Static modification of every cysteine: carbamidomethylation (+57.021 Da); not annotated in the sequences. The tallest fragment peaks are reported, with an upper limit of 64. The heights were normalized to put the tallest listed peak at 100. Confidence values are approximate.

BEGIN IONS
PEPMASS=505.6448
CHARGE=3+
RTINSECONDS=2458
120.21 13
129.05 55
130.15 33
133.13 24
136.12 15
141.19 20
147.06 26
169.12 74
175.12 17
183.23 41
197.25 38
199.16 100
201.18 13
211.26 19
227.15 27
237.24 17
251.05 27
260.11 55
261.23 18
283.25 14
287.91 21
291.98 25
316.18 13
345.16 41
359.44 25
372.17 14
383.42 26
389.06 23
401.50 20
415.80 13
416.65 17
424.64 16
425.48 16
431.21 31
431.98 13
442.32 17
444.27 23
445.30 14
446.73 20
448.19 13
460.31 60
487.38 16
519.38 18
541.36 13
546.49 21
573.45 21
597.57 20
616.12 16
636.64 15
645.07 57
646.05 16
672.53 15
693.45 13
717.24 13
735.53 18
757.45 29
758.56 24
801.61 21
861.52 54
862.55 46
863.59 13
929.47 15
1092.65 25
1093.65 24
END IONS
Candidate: ILPVYKEVIAELK (near certain, 99%)
PTMs: none
Formula: C73H123N15O19
Monoisotopic mass: 1513.9120 Da
Error: +0.4 ppm
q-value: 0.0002
Neutral mass: 1513.913 Da
Matched peaks: y1 (147.06), y2 (260.11), y4 (460.31), y5 (573.45), y6 (672.53), y7^2+ (401.50), y8 (929.47), y9 (1092.65), y11^2+ (645.07), b2 (227.15), y1-H2O (129.05), y3-NH3 (372.17), b9-H2O^2+ (519.38), a2 (199.16), imm. Y (136.12)

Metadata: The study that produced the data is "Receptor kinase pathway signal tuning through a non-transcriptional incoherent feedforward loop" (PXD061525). Species sampled: Arabidopsis thaliana. Proteins were cut into peptides with trypsin. The instrument in this experiment was Orbitrap Fusion. Expect fragment mass errors of up to 0.5 m/z.